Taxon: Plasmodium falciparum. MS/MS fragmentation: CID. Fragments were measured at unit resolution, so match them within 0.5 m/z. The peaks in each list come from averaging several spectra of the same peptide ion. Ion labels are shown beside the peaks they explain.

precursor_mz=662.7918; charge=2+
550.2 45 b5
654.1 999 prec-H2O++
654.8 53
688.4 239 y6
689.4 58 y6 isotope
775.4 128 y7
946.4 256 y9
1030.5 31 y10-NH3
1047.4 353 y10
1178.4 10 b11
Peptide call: NYTGNSPSENNK (0.90)
Mods: none
Chemical formula: C53H81N17O23
Calculated mass: 1323.5691 Da
Matched intensity: 98%
Protein match: Merozoite surface protein 1 (MSP1, Q8I0U8)
Position in protein: 1215-1226
Protein's organism: Plasmodium falciparum
Residues the ladder does not order: N1-Y2, G4-N5, P7-N11